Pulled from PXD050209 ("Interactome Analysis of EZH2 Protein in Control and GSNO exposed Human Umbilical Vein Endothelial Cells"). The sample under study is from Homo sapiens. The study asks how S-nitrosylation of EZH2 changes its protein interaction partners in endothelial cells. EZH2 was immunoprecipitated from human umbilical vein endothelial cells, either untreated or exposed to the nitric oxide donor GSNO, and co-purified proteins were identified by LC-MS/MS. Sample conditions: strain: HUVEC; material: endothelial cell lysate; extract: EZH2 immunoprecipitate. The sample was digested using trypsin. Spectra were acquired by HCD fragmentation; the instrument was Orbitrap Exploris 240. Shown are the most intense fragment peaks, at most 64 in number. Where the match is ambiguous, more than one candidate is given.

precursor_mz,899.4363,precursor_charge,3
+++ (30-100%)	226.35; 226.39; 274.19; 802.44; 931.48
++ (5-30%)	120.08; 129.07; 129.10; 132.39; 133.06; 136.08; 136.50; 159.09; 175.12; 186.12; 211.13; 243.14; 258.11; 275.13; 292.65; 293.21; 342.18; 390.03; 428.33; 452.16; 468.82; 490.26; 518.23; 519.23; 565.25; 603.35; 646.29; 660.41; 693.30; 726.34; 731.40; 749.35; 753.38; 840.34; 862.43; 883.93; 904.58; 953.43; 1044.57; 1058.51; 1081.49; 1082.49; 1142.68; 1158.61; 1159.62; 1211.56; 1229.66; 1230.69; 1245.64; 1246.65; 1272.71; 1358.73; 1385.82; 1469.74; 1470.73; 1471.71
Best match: YCGQLQM[Oxidation]IQEQISNLEAQITDVR
Probability: 99%
Mods: oxidation on M7
Elemental formula: C113H186N32O40S2
Assigned peaks: imm. Y 136.08 | y1+ 175.12 | y2+ 274.19 | b4+ 452.16 | y4+ 490.26 | int(M[Oxidation]IQE) 518.23 | b5+ 565.25 | y5+ 603.35 | b6+ 693.30 | y6+ 731.40 | y7+ 802.44 | b7+ 840.34 | y8+ 931.48 | b8+ 953.43 | y9+ 1044.57 | b9+ 1081.49 | b9+ iso1 1082.49 | y10+ 1158.61 | y10+ iso1 1159.62 | y11+ 1245.64 | y11+ iso1 1246.65 | y12+ 1358.73 | y13-NH3+ 1469.74 | y13-NH3+ iso1 1470.73